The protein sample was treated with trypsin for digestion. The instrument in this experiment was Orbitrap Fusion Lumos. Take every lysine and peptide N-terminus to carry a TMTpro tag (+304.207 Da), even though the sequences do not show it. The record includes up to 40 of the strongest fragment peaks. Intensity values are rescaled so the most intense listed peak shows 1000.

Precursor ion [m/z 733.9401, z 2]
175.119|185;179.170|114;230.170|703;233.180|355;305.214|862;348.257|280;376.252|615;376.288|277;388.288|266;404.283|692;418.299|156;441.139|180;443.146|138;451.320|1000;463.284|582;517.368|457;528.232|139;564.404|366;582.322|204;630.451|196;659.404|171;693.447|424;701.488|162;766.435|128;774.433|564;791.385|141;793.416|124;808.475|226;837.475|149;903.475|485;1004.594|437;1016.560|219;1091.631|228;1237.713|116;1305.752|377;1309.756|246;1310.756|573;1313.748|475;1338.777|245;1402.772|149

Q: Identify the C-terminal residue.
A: Lysine, symbol K.

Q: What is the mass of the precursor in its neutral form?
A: 1465.866 Da, i.e. (m/z − 1.00728) × 2.

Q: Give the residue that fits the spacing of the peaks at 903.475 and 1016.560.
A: It works out to 113.085, which fits leucine or isoleucine (L/I) (residue mass 113.084).

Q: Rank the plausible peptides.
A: ASPVDEIK
Est. probability: 0.99

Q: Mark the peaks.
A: 451.320 y(1), 564.404 y(2), 693.447 y(3), 808.475 y(4), 1004.594 y(6), 1091.631 y(7), 376.252 b(1), 463.284 b(2), 659.404 b(4), 774.433 b(5), 903.475 b(6), 1016.560 b(7), 348.257 a(1), 305.214 cleaved tag

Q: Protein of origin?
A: Protein ELYS (Ahctf1, Q8CJF7), residues 2201 to 2208.

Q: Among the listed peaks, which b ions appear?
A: b1, b2, b4, b5, b6 and b7.

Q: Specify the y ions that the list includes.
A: y1, y2, y3, y4, y6 and y7.